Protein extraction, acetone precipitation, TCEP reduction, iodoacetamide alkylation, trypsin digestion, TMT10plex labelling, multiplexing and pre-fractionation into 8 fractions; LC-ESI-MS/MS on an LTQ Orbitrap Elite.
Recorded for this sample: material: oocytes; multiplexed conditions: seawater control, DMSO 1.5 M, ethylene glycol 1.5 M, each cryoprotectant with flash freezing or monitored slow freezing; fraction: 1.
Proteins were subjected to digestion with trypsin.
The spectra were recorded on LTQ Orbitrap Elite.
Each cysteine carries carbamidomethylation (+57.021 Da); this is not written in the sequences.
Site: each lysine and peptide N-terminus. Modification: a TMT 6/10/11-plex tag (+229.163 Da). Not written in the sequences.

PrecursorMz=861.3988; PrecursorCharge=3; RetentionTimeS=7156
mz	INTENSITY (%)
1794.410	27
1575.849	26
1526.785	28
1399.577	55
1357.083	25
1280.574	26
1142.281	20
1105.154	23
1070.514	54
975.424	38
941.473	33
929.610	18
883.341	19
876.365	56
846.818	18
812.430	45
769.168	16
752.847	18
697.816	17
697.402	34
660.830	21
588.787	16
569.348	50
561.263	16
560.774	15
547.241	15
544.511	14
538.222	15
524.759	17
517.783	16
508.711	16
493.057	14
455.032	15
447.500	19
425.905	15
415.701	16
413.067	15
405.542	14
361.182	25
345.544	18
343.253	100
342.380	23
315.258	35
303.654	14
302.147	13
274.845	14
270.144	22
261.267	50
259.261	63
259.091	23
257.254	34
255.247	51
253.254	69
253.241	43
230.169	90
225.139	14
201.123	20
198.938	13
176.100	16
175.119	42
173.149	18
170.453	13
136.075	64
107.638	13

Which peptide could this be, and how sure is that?
  IPEQDEEISSSYVGEEAEADR, 99%

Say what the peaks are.
343.253 [b1]; 230.169 [whole tag]; 136.075 [imm. Y]; 876.365 [y8]; 1399.577 [y13]; 1070.514 [b7]; 569.348 [b3]; 812.430 [b5]; 175.119 [y1]; 975.424 [y9]; 315.258 [a1]; 697.402 [b4]; 941.473 [b6]; 361.182 [y3]; 561.263 [y5]

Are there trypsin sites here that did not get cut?
Count: 0.

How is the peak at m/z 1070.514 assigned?
The peak at m/z 1070.514 belongs to b7, i.e. the first 7 residues (IPEQDEE), charge 1+.

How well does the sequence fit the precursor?
Error in ppm: -4.8 (calculated m/z 861.4030).